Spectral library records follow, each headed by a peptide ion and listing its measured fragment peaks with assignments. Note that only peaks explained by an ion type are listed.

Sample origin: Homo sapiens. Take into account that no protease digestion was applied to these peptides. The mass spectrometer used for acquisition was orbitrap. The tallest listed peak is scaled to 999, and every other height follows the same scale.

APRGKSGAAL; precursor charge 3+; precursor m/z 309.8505
132.102 362 y1+
141.103 27 a2+
169.097 17 b2+
203.140 30 y2+
216.099 40 int. SGA
255.662 20 b5++
382.221 26 b4+
398.725 15 b9++
439.281 51 int. PRGK
482.324 24 a5+
510.316 145 b5+
579.336 52 b6-H2O+
583.334 27 int. PRGKSG
597.347 48 b6+
626.377 210 a7+
636.357 39 b7-H2O+
637.346 20 b7-NH3+
654.370 277 b7+
697.412 999 a8+
707.393 90 b8-H2O+
708.381 14 b8-NH3+
725.408 313 b8+
778.432 55 b9-H2O+
856.496 35 y9+
Posterior probability: 0.99

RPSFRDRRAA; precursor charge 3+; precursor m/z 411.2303
120.081 403 immonium F
237.152 284 y4++
254.162 215 b2+
317.194 173 y3+
341.193 144 b3+
456.268 174 y4-NH3+
458.251 133 b7++
473.296 276 y4+
571.296 220 y5-NH3+
588.323 134 y5+
759.392 539 b6+
961.507 177 y8-NH3+
1075.580 300 y9+
1125.604 999 b9-NH3+
Posterior probability: 0.99

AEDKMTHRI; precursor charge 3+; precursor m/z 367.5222
132.102 103 y1+
173.092 490 a2+
201.088 95 b2+
288.204 151 y2+
425.263 358 y3+
526.311 820 y4+
657.353 999 y5+
785.448 240 y6+
1011.507 147 y8-H2O+
Posterior probability: 0.99

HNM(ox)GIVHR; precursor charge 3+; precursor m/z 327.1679
157.109 57 y1-H2O+
158.093 134 y1-NH3+
175.120 853 y1+
206.127 85 y3++
209.140 46 int. VH-CO
224.115 52 a2+
228.588 37 b4++
234.100 35 b2-H2O+
235.084 49 b2-NH3+
237.135 130 int. VH
252.110 552 b2+
262.087 54 int. NM(ox)
294.168 128 y2-H2O+
295.152 172 y2-NH3+
312.179 999 y2+
319.109 49 int. NM(ox)G
335.148 119 b3-CH4SO+
381.135 41 b3-H2O+
392.169 177 b4-CH4SO+
394.221 75 y3-NH3+
399.146 550 b3+
411.247 991 y3+
428.173 62 a4+
456.167 509 b4+
505.254 115 b5-CH4SO+
524.334 107 y4+
541.258 155 a5+
569.252 85 b5+
581.355 141 y5+
Posterior probability: 0.99